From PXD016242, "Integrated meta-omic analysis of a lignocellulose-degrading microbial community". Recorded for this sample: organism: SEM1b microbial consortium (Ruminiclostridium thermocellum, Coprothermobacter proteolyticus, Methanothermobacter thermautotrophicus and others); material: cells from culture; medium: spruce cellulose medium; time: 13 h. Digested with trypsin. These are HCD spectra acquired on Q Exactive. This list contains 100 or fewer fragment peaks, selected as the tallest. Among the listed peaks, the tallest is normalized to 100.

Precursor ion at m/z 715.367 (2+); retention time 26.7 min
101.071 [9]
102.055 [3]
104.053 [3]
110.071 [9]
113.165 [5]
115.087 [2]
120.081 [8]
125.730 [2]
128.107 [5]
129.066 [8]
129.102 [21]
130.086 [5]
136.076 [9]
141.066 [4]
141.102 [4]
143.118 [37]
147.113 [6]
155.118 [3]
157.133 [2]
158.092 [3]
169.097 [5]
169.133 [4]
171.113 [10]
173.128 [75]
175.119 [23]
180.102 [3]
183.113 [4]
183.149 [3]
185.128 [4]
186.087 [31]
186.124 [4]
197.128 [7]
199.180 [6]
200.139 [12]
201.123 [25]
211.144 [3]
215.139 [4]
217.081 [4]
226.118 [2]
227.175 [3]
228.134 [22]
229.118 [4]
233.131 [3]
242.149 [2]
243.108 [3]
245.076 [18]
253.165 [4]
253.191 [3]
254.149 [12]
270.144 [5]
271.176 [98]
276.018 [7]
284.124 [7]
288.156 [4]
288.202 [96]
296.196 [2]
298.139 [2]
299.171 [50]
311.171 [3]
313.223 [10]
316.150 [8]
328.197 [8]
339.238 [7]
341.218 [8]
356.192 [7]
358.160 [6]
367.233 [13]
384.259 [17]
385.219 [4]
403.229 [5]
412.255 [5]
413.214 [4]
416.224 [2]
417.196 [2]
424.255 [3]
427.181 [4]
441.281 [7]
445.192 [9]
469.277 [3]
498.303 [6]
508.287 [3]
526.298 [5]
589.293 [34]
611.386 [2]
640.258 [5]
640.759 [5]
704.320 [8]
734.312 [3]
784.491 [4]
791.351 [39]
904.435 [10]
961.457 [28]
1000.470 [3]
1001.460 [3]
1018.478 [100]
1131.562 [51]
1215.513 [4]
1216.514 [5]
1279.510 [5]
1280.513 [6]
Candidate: AGGILGGISN(+0.98)GEDIR - 99%
Modifications: deamidation on N10; Explained intensity: 74%; Bonds covered: 12 of 14; Protein: Chorismate synthase (aroC, A3DDD8); Protein positions: 302-316; Taxon: Acetivibrio thermocellus; Measured neutral mass: 1428.719 Da; Residues whose order the peaks leave open: A1-G2, G11-E12
Peaks accounted for:
  101.071 a2
  102.055 E immonium
  129.066 b2
  143.118 internal-GI-CO
  158.092 a3
  171.113 internal-GI
  173.128 internal-IS-CO
  175.119 y1
  183.113 internal-IS-H2O
  186.087 b3
  199.180 internal-IL-CO
  201.123 internal-IS
  217.081 internal-ED-CO
  227.175 internal-IL
  228.134 internal-GGI
  229.118 internal-DI
  245.076 internal-ED
  271.176 y2-NH3
  288.202 y2
  298.139 internal-ISN(+0.98)-H2O
  299.171 b4
  316.150 internal-ISN(+0.98)
  341.218 internal-GGIL
  358.160 internal-EDI
  384.259 a5
  385.219 y3-H2O
  403.229 y3
  412.255 b5
  441.281 a6
  469.277 b6
  498.303 a7
  508.287 b7-H2O
  526.298 b7
  589.293 y5
  704.320 y6
  791.351 y7
  904.435 y8
  961.457 y9
  1000.470 y10-H2O
  1001.460 y10-NH3
  1018.478 y10
  1131.562 y11